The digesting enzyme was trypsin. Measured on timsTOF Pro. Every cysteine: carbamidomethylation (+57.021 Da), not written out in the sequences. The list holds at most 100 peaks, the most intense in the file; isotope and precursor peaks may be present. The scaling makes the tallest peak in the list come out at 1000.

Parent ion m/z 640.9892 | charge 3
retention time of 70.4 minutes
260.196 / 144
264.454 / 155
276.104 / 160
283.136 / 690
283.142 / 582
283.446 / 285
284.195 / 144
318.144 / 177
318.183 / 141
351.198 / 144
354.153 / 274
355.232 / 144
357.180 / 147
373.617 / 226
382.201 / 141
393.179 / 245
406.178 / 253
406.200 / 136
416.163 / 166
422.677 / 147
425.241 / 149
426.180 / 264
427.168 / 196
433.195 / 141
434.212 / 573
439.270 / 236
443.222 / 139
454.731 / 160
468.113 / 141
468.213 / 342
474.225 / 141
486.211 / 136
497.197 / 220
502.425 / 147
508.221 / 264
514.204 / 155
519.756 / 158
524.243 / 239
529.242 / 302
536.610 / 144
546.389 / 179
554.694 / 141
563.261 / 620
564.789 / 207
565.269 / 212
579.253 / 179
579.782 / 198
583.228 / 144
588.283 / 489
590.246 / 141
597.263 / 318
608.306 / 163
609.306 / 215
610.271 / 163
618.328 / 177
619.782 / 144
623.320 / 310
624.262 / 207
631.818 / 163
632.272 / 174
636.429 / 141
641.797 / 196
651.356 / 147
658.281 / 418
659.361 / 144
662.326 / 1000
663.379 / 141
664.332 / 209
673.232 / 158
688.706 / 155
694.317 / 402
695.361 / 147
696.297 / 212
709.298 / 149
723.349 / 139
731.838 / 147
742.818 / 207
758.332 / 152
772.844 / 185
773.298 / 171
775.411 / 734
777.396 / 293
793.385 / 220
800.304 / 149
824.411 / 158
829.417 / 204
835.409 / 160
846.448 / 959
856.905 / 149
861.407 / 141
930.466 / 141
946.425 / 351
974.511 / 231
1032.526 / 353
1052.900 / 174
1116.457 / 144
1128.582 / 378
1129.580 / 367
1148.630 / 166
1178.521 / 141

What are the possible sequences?
YTFGQPVPGQALVEVCR, 0.99

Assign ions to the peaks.
662.326 (y5) | 846.448 (y7) | 775.411 (y6) | 563.261 (y4) | 434.212 (y3) | 694.317 (b6) | 1128.582 (y10) | 1129.580 (y10 iso1) | 597.263 (b5) | 974.511 (y8) | 793.385 (b7) | 564.789 (y10++) | 829.417 (y7-NH3) | 579.253 (b5-H2O) | 284.195 (ALV internal)

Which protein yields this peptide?
Alpha-2-macroglobulin-like protein 1 (LOC113048797, A0A6P6K2M8, Carassius auratus), residues 251 to 267 (not unique: other genes encoding it, 3).

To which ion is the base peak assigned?
The ion y5 gives the peak at m/z 662.326; it corresponds to the last 5 residues (VEVCR), charge 1+.